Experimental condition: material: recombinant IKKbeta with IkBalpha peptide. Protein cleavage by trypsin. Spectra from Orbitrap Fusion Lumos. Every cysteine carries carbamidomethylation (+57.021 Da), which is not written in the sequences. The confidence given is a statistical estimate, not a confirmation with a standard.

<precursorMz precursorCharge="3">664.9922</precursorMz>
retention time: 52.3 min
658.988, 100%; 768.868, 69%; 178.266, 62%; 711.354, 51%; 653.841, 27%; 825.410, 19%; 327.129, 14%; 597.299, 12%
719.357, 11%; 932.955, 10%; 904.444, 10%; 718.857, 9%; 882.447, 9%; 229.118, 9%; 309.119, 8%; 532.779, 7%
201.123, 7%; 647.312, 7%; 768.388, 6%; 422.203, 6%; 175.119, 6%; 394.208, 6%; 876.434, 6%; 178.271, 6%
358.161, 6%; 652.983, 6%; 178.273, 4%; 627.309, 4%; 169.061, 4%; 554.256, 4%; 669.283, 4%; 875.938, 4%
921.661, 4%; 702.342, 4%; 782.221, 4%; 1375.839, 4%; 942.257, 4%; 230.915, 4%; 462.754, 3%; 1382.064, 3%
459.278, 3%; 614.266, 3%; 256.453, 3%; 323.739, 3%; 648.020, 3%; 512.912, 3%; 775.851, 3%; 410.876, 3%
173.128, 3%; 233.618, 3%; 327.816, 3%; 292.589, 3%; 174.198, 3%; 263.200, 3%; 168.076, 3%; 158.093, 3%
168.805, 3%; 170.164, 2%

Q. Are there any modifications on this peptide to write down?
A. None to report.

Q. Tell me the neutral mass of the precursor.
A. First m/z − 1.00728, then × 3: 1991.955 Da.

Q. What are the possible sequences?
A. QGGTLDDLEEQARELYR
Estimated probability: 99%
Alternative assignments: n/a

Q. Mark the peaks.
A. 175.12 [y1] | 532.78 [y8++] | 597.30 [y9++] | 653.84 [y10++] | 711.35 [y11++] | 768.87 [y12++] | 825.41 [y13++] | 875.94 [y14++] | 904.44 [y15++] | 932.96 [y16++] | 702.34 [y11-H2O++] | 168.08 [b2-H2O] | 169.06 [b2-NH3] | 327.13 [b4-NH3] | 554.26 [b6-H2O] | 669.28 [b7-H2O] | 158.09 [a2] | 658.99 [parent-H2O+++] | 201.12 [int LD-CO] | 229.12 [int LD] | 358.16 [int DLE] | 876.43 [y14++ 13C]

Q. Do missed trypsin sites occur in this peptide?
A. Missed sites: 1, after R13.